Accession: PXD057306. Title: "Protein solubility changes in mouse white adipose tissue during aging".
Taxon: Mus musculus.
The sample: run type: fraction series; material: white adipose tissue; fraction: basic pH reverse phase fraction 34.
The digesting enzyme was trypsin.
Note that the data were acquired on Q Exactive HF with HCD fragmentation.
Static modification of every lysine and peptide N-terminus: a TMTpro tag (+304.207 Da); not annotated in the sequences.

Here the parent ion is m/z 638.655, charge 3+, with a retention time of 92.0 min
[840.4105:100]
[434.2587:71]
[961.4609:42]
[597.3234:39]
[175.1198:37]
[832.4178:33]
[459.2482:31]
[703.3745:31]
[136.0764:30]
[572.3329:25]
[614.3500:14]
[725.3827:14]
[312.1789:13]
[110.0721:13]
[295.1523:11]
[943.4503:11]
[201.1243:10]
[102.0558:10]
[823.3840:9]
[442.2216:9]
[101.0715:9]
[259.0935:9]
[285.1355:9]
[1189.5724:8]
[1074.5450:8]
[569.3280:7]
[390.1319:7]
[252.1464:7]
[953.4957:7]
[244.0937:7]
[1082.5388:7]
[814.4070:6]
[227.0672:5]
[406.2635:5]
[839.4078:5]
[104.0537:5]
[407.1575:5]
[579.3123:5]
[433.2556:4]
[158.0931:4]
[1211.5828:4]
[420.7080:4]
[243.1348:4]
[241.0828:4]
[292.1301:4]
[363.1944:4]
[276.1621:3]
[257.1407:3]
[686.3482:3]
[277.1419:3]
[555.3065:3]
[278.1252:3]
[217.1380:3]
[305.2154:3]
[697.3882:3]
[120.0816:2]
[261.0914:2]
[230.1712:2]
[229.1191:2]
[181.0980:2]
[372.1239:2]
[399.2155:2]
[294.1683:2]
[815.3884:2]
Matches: {"EYQDIEEMIFHR": 0.99}
Calculated mass: 1912.9314 Da
Bonds covered: 11 of 11
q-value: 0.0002
Protein: Amine oxidase [copper-containing] 3 (Aoc3, O70423)
Order taken from the database: none
Matched peaks:
mz,ion
101.0715,immonium Q
102.0558,immonium E
104.0537,immonium M
110.0721,immonium H
120.0816,immonium F
136.0764,immonium Y
158.0931,y1-17
175.1198,y1
201.1243,int DI-28
229.1191,int DI
241.0828,int EE-18
243.1348,int IE
244.0937,int QD
257.1407,int FH-28
259.0935,int EE
261.0914,int EM
285.1355,int FH
292.1301,int YQ
294.1683,y2-18
295.1523,y2-17
305.2154,whole tag
312.1789,y2
372.1239,int EEM-18
390.1319,int EEM
406.2635,a1
407.1575,int YQD
434.2587,b1
442.2216,y3-17
459.2482,y3
555.3065,y4-17
569.3280,a2
572.3329,y4
579.3123,b2-18
597.3234,b2
686.3482,y5-17
697.3882,a3
703.3745,y5
725.3827,b3
814.4070,y6-18
815.3884,y6-17
823.3840,b4-17
832.4178,y6
840.4105,b4
943.4503,y7-18
953.4957,b5
961.4609,y7
1074.5450,y8
1082.5388,b6
1189.5724,y9
1211.5828,b7